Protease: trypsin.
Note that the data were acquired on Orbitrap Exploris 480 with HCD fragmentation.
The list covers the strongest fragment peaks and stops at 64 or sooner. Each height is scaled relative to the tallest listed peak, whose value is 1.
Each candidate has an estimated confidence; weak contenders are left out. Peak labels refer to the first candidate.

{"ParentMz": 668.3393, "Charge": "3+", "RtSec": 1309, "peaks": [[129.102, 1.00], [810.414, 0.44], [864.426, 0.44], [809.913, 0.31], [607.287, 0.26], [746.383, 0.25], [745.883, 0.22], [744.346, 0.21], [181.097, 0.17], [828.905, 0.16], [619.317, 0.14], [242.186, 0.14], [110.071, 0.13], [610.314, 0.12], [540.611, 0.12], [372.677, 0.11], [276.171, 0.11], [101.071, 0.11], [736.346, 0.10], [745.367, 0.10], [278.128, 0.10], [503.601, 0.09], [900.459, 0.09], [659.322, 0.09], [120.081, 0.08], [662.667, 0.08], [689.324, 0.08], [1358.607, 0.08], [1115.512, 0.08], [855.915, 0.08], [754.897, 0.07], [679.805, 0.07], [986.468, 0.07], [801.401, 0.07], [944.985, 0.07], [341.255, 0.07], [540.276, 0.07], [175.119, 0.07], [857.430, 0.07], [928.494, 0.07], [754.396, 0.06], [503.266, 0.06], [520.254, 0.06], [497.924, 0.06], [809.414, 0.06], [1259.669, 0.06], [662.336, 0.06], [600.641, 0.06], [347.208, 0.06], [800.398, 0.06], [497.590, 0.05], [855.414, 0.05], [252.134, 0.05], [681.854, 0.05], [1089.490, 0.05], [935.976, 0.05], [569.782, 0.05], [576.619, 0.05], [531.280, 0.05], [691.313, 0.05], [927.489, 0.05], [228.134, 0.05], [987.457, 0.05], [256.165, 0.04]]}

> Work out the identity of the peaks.
175.119 = y1, 278.128 = y2, 520.254 = y4, 607.287 = y5, 744.346 = y6, 372.677 = y6++, 857.430 = y7, 986.468 = y8, 1115.512 = y9, 1358.607 = y11, 679.805 = y11++, 736.346 = y12++, 800.398 = y13++, 828.905 = y14++, 864.426 = y15++, 576.619 = y15+++, 619.317 = y16+++, 276.171 = b2, 347.208 = b3, 1259.669 = b11, 855.414 = y15-H2O++, 855.915 = y15-NH3++, 662.336 = p-H2O+++, 662.667 = p-NH3+++, 110.071 = imm. H, 120.081 = imm. F

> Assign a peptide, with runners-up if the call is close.
FKAGKINEEELHSLECR, very high